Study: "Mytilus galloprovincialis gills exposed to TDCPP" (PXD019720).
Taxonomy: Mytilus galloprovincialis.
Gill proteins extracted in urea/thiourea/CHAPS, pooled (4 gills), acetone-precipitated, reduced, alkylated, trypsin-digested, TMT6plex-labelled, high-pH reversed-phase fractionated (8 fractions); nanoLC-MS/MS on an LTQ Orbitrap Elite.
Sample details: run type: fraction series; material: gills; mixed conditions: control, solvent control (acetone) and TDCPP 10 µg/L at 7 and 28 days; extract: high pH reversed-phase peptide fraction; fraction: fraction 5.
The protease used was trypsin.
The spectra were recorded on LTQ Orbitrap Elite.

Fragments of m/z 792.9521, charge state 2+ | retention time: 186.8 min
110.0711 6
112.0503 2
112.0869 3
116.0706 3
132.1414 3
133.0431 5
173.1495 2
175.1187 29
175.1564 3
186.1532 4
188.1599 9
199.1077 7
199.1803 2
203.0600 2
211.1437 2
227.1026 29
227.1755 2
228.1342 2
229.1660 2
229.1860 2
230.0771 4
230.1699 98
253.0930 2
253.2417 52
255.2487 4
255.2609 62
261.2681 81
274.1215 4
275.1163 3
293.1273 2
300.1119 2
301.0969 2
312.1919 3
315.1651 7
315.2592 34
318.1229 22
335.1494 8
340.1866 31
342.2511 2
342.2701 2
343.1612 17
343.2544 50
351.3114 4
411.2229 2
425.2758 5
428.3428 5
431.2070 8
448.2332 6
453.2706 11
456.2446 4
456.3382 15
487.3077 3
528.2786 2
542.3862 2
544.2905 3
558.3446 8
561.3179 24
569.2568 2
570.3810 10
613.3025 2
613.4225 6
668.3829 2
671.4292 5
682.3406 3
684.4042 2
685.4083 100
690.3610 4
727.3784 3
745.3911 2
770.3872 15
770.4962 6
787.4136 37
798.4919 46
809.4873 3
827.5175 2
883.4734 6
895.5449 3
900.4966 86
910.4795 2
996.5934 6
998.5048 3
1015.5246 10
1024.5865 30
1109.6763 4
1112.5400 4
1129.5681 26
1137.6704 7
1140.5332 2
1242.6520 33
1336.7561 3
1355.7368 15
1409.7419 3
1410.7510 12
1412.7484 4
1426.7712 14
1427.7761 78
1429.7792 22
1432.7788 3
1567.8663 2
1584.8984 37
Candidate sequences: {"(tmt)-LINDLPELLC(cam)R": 0.99}
Precursor mass error: -0.7 ppm; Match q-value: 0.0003; Source protein: Programmed cell death 6-interacting protein (MGAL_10B068196, A0A8B6D9E3); Species: Mytilus galloprovincialis; Measured neutral mass: 1583.890 Da
Peak labels: 685.4083 b4; 230.1699 intact tag; 900.4966 y7; 343.2544 b1; 798.4919 b5; 1584.8984 prec; 787.4136 y6; 315.2592 a1; 1242.6520 y10; 340.1866 internal LPE; 1024.5865 b7; 175.1187 y1; 227.1026 internal PE; 1129.5681 y9; 561.3179 y4; 318.1229 y2-NH3; 343.1612 internal IND; 770.3872 y6-NH3; 456.3382 b2; 453.2706 internal LPEL; 1015.5246 y8; 570.3810 b3; 335.1494 y2; 431.2070 y3-NH3; 199.1077 internal PE-CO; 1137.6704 b8; 770.4962 a5; 996.5934 a7; 448.2332 y3; 883.4734 y7-NH3; 133.0431 Imm-C(cam); 428.3428 a2; 274.1215 internal LC(cam); 230.0771 internal ND; 456.2446 internal INDL; 1112.5400 y9-NH3; 1109.6763 a8; 690.3610 y5; 112.0869 Imm-R-NH3; 544.2905 y4-NH3; 998.5048 y8-NH3; 895.5449 b6; 199.1803 internal LL-CO; 542.3862 a3; 211.1437 internal LP; 227.1755 internal LL; 613.3025 internal PELLC(cam); 228.1342 internal IN; 668.3829 b4-NH3